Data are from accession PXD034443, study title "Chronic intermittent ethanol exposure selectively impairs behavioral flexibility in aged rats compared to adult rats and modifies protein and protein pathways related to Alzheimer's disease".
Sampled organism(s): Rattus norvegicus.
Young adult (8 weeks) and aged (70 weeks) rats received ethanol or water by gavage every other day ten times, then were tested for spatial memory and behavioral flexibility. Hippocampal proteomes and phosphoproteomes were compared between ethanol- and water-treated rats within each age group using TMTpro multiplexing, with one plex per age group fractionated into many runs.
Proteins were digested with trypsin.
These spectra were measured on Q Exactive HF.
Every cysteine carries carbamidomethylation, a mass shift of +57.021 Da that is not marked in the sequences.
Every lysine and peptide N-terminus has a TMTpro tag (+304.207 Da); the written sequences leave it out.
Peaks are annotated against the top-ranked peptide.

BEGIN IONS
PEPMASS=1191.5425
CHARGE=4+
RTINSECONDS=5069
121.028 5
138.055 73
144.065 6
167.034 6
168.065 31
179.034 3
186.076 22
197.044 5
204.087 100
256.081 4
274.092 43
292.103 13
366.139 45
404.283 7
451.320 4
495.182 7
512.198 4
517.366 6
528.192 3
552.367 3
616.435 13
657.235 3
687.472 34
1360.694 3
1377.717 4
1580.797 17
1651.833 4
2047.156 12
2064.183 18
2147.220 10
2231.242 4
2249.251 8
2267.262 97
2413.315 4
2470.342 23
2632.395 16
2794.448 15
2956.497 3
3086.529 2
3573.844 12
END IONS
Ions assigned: {"y1 +K": 451.320, "y2 +T": 552.367, "y10": 1377.717, "b1 +V": 404.283, "b2 +L": 517.366, "b3 +V": 616.435, "b4 +A": 687.472, "y10-17": 1360.694, "oxonium HexNAc fragment": 138.055, "oxonium HexNAc fragment": 144.065, "oxonium HexNAc-2H2O": 168.065, "oxonium HexNAc-H2O": 186.076, "oxonium HexNAc": 204.087, "oxonium NeuAc-H2O": 274.092, "oxonium NeuAc": 292.103, "oxonium HexHexNAc": 366.139, "oxonium Hex2HexNAc": 528.192, "oxonium HexHexNAcNeuAc": 657.235, "Y0": 2064.183, "Y1": 2267.262, "Y2": 2470.342, "Y3": 2632.395, "Y4": 2794.448, "Y5": 2956.497}
First choice: VLVAPPSEEANTTK carrying about 2699 Da of N-glycan of unsettled composition
Probability correct: 0.90
Observed mass: 4762.141 Da